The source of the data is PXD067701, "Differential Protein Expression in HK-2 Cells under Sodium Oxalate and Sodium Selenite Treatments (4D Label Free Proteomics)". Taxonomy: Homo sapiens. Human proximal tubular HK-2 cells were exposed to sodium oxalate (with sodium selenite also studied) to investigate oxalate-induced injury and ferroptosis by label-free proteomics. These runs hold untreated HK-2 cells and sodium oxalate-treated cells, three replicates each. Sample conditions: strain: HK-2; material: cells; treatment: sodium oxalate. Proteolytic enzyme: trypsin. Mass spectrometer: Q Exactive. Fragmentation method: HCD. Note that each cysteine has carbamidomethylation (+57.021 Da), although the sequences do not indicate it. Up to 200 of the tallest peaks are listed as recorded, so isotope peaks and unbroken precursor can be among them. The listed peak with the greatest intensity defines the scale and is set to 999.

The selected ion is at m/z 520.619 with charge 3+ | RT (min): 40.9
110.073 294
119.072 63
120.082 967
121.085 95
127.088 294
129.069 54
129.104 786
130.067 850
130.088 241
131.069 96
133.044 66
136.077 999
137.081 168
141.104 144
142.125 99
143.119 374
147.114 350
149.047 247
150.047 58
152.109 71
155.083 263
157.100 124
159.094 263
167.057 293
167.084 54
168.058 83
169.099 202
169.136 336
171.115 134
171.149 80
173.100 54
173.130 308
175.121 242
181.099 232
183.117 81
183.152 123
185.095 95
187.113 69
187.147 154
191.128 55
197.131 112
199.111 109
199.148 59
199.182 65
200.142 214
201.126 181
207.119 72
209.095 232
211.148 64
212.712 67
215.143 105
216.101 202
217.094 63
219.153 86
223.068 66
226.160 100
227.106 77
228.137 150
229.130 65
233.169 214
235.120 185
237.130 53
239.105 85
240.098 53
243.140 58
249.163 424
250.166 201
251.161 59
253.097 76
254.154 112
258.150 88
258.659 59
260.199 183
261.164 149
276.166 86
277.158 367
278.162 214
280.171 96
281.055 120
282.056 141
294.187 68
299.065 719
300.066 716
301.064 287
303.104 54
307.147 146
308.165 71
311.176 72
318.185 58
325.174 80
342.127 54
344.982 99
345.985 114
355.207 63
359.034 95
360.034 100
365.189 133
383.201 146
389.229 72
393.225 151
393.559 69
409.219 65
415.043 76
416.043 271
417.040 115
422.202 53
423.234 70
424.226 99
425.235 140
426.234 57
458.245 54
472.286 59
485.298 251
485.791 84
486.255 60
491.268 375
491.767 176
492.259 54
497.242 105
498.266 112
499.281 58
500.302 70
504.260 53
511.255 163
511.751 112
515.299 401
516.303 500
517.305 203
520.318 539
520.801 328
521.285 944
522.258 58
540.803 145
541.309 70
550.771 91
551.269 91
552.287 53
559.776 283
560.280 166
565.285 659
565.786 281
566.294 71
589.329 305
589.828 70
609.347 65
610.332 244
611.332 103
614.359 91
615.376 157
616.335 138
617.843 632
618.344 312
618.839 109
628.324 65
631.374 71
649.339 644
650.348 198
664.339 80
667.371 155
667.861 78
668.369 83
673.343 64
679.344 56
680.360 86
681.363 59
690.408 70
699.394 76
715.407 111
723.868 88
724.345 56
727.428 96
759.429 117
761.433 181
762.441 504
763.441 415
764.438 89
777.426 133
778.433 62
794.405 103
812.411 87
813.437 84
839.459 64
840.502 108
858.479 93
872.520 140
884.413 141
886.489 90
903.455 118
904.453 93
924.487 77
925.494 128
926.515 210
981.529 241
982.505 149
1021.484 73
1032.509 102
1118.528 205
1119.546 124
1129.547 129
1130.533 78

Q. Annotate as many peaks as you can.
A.
ion	m/z
y1 +R	175.121
y4 +ETF	552.287
y5 +P	649.339
y5^2	325.174
y8 +GFK	981.529
y8^2	491.268
y9^2 +V	540.803
y10^2 +P	589.329
y11^2 +G	617.843
y12^2 +V	667.371
b2 +EP	227.106
b4 +VG	383.201
y6-H2O	759.429
b2-H2O	209.095
b3-H2O	308.165
b4-H2O	365.189
a2	199.111
imm F	120.082
imm F isotope	121.085
y8^2 isotope	491.767
y9^2 isotope	541.309
y10^2 isotope	589.828
y11^2 isotope	618.344
y5 isotope	650.348

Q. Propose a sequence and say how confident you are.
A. EPVGPVGFKPETFR (confidence 99%)

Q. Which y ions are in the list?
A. y1, y4, y5, y8, y9, y10, y11 and y12.